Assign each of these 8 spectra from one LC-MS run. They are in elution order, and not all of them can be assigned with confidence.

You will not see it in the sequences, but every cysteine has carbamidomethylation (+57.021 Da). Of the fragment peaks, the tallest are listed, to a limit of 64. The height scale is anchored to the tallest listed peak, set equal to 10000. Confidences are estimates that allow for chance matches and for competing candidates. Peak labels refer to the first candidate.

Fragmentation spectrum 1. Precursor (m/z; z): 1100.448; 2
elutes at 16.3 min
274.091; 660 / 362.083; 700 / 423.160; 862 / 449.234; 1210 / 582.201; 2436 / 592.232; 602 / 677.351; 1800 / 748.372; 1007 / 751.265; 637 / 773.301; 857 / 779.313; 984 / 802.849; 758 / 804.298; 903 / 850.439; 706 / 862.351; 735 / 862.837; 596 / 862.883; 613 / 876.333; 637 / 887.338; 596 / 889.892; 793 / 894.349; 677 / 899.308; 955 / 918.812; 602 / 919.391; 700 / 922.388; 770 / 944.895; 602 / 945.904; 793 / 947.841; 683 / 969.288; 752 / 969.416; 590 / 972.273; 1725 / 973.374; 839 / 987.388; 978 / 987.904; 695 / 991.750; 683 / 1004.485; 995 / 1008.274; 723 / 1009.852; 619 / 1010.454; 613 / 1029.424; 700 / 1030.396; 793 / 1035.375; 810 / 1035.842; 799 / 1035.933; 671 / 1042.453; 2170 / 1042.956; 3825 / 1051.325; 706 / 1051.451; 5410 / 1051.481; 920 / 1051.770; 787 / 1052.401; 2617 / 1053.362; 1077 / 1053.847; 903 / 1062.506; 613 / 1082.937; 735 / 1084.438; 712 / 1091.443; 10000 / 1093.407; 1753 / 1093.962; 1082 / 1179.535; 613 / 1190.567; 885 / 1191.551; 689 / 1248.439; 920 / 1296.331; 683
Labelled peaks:
449.234	y4
677.351	y6 +LD
748.372	y7 +A
1062.506	y10 +QGE
1190.567	y11 +Q
987.388	y17(2+)
1035.933	y18(2+) +P
876.333	b15(2+)
582.201	b5-18
1248.439	b10-18
1051.451	parent-98(2+)
1091.443	parent-18(2+)
Candidates:
1) EPDEEKS[+79.9663]DQQGEALDSSQK - probable
Intensity explained: 36% | Order not fixed by the main ion series: D3-D8, Q10-E12, L14-D15, S16-K19

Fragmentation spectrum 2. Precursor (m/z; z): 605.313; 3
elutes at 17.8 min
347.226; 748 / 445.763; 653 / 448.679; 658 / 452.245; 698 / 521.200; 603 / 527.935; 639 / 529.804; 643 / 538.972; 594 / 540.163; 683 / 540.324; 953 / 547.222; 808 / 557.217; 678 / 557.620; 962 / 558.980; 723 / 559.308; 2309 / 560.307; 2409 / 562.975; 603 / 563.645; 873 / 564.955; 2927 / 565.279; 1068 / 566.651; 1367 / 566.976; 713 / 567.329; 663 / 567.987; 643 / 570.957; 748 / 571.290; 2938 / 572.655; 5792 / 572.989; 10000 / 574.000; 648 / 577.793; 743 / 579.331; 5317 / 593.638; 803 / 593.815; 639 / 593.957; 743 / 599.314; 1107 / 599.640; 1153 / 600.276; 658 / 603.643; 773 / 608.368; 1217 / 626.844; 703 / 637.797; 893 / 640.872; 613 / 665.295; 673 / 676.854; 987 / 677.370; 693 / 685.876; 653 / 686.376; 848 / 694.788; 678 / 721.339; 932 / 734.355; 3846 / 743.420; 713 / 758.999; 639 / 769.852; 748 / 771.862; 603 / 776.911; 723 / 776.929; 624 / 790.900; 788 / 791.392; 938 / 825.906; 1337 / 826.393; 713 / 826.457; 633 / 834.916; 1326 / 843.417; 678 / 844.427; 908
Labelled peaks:
347.226	y3 +LSK
559.308	y5 +PD
843.417	y15(2+)
540.324	b5
445.763	b8(2+) +PPR
676.854	b12(2+)
734.355	b13(2+) +D
790.900	b14(2+) +L
834.916	y15-17(2+)
579.331	b11-98(2+)
825.906	b15-17(2+)
572.655	parent-98(3+)
599.314	parent-18(3+)
599.640	parent-17(3+)
572.989	parent-98(3+) 13C
Candidates:
1) KGPTRPPRPST[+79.9663]PDLSK - uncertain
2) KGPTRPPRPS[+79.9663]TPDLSK - uncertain

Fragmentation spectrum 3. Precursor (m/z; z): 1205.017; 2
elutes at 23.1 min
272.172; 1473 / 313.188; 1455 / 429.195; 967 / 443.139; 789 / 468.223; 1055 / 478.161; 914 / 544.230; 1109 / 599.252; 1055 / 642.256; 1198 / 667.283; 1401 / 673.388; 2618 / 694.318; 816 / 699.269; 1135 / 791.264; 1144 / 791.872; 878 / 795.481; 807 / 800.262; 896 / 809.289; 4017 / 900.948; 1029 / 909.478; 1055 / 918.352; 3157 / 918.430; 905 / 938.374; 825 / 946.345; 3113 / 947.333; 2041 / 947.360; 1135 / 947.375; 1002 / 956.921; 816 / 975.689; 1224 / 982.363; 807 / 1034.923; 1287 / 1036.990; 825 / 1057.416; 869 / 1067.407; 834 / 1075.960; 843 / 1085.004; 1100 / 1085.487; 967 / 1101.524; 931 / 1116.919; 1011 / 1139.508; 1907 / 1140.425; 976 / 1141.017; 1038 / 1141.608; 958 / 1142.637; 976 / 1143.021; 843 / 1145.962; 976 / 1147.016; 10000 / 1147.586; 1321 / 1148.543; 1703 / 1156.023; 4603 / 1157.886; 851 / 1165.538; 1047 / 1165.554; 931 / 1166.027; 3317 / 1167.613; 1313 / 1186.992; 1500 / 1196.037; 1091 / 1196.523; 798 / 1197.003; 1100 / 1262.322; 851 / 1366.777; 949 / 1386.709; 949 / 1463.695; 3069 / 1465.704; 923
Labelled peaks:
642.256	y6
699.269	y7 +G
1139.508	y11
1463.695	y14 +PQV
809.289	b7
946.345	b8 +H
313.188	y3-98
938.374	y9-17
1075.960	y20-18(2+)
918.352	a8
1156.023	parent-98(2+)
1196.523	parent-17(2+)
Candidates:
1) [-17.0265]-QESCSPHHPQVLAQQGSGSS[+79.9663]PK - favoured
2) [-17.0265]-QESCSPHHPQVLAQQGSGS[+79.9663]SPK - outside chance
3) [-17.0265]-QESCSPHHPQVLAQQGS[+79.9663]GSSPK - outside chance

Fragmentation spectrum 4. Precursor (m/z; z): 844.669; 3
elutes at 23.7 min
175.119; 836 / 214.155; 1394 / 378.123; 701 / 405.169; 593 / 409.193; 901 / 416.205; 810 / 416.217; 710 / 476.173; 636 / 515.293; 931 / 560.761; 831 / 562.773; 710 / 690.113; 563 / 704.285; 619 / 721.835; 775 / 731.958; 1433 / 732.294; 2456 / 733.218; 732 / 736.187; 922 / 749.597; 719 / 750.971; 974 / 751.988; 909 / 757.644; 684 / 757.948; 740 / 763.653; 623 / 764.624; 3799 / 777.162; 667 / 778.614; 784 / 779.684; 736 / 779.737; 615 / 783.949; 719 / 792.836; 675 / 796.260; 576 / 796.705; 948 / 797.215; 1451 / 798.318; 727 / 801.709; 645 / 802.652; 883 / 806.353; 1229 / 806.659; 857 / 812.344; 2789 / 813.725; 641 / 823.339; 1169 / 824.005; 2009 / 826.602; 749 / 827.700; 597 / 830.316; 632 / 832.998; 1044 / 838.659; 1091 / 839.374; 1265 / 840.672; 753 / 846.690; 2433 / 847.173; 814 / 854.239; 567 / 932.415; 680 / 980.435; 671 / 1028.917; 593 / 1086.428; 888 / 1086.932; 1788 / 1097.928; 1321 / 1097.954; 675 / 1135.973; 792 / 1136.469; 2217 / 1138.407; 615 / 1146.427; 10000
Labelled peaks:
175.119	y1 +R
405.169	y3 +DD
1028.917	y17(2+)
1086.428	y18(2+) +D
1135.973	y19(2+) +V
757.644	y19(3+)
806.659	y20(3+) +M[+15.9949]
476.173	b4
823.339	parent-64(3+)
838.659	parent-18(3+)
1086.932	y18(2+) 13C
Candidates:
1) NM[+15.9949]VDLVNTHHLHS[+79.9663]SSDDEDDR - uncertain
2) NM[+15.9949]VDLVNTHHLHSS[+79.9663]SDDEDDR - outside chance
3) NM[+15.9949]VDLVNTHHLHSSS[+79.9663]DDEDDR - outside chance

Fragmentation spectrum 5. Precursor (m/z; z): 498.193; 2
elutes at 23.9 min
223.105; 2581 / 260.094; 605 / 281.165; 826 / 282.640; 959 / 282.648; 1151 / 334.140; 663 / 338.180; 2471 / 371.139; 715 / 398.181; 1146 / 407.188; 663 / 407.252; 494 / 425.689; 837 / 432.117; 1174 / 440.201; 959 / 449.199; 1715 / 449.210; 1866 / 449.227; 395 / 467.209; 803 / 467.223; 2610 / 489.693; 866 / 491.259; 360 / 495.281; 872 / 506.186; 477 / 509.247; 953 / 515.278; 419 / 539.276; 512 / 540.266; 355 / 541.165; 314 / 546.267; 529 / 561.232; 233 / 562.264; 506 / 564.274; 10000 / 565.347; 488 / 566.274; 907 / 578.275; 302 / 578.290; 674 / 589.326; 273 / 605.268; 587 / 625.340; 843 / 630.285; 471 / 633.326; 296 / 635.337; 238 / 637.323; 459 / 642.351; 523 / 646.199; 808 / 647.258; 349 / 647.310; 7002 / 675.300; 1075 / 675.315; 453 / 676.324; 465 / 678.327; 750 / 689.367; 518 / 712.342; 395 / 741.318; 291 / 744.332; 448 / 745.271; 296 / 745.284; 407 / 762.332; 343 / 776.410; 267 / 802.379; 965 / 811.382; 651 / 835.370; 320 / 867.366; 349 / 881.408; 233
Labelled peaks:
338.180	y2 +YR
467.223	y3 +E
564.274	y4 +P
282.640	y4(2+)
745.284	y5 +T[+79.9663]
432.117	b3 +SYT[+79.9663]
546.267	y4-18
647.310	y5-98
334.140	b3-98
223.105	a2
449.210	parent-98(2+)
Candidates:
1) SYT[+79.9663]PEYR - secure
Intensity explained: 49% | Order not fixed by the main ion series: S1-Y2, Y6-R7

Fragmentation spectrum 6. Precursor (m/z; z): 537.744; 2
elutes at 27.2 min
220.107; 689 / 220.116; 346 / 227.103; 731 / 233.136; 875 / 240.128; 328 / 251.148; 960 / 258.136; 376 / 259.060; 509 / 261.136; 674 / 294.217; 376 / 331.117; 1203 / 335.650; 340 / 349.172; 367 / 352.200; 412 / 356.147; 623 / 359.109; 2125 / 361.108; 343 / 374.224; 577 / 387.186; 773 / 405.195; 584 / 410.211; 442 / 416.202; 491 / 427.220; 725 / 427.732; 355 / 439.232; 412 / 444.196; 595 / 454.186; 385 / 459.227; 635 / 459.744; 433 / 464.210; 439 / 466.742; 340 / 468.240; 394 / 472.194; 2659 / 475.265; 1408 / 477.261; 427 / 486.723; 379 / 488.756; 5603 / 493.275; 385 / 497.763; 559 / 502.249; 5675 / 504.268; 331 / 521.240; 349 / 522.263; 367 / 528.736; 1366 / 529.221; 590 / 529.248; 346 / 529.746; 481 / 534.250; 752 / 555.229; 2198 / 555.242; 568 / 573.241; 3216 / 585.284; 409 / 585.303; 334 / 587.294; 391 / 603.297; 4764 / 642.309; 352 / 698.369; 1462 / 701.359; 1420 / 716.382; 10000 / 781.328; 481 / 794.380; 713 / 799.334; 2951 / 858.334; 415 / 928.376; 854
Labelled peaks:
405.195	y3 +EEK
502.249	y4 +P
573.241	b4
335.650	b5(2+) +P
799.334	b6 +E
928.376	b7 +E
387.186	y3-18
585.284	y5-98
698.369	y6-98
261.136	b2-18
475.265	b4-98
555.229	b4-18
701.359	b6-98
781.328	b6-18
251.148	a2
488.756	parent-98(2+)
528.736	parent-18(2+)
227.103	PE internal
Candidates:
1) [+42.0106]-VHLT[+79.9663]PEEK - secure
Intensity explained: 44% | Order not fixed by the main ion series: V1-T4

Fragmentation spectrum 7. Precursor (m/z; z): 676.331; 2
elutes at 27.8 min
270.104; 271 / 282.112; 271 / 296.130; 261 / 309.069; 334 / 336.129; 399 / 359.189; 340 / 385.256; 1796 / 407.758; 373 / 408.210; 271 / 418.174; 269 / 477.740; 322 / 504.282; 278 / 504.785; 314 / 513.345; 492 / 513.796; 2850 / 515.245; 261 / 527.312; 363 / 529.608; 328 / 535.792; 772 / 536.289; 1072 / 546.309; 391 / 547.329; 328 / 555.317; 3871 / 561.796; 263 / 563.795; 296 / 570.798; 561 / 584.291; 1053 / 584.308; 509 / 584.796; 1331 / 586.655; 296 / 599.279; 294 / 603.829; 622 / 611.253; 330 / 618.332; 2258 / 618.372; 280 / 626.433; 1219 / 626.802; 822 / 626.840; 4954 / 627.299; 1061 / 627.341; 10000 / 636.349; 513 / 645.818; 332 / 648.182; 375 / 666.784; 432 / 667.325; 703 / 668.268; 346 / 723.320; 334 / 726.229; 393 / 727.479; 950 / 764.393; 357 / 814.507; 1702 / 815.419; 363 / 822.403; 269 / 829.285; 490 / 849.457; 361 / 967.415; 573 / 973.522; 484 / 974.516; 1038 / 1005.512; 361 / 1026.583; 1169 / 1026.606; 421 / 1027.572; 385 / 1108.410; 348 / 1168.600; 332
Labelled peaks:
385.256	y3 +PLR
513.345	y4 +K
626.433	y5 +L
727.479	y6 +T
814.507	y7 +S
407.758	y7(2+)
1026.583	y9 +PD
513.796	y9(2+)
726.229	b7
967.415	b9 +LK
504.785	y9-18(2+)
555.317	y10-98(2+)
627.341	parent-98(2+)
667.325	parent-18(2+)
Candidates:
1) GST[+79.9663]PDSTLKPLR - probable
Intensity explained: 48% | Order not fixed by the main ion series: G1-T3, P4-D5, P10-R12

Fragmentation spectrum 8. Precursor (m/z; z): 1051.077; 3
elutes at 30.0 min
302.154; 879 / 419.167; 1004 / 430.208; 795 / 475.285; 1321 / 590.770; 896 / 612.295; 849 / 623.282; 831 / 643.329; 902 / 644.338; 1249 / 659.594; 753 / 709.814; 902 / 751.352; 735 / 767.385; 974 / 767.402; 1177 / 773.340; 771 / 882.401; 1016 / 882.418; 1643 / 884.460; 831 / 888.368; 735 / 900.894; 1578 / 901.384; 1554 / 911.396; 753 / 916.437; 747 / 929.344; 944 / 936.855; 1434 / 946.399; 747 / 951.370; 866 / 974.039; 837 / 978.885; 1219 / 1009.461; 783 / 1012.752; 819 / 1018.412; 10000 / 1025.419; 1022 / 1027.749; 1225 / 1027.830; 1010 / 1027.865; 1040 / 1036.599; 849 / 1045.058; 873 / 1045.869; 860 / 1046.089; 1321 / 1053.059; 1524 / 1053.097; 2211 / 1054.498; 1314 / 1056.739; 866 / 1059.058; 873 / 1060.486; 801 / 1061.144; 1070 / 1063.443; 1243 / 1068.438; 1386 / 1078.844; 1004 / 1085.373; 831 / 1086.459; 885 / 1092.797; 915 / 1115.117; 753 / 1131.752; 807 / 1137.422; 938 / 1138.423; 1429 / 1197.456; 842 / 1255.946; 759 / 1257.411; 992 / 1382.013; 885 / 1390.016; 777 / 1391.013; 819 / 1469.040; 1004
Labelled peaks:
475.285	y4
767.385	y6 +EY
882.418	y7 +D
1063.443	y8 +T[+79.9663]
1390.016	y23(2+)
302.154	b3 +GLM
430.208	b5 +AG
643.329	b7 +GR
1054.498	b11
936.855	b17(2+)
978.885	b18-17(2+)
1018.412	parent-98(3+)
1045.058	parent-18(3+)
Candidates:
1) GLMAGGRPEGQYS[+79.9663]EDEDTDT[+79.9663]DEYKEAK - uncertain
2) GLMAGGRPEGQY[+79.9663]SEDEDTDT[+79.9663]DEYKEAK - outside chance
3) GLMAGGRPEGQYS[+79.9663]EDEDT[+79.9663]DTDEYKEAK - outside chance
4) GLMAGGRPEGQY[+79.9663]SEDEDT[+79.9663]DTDEYKEAK - outside chance

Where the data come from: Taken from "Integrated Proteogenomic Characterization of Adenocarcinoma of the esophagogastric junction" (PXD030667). The material is from Homo sapiens. Tissue ground in liquid nitrogen, Triton X-100 lysis, TCA precipitation, trypsin digestion; IMAC phosphopeptide enrichment for phosphoproteome; nanoElute nanoLC on 25 cm C18 column, timsTOF Pro in PASEF mode. Protein cleavage by trypsin.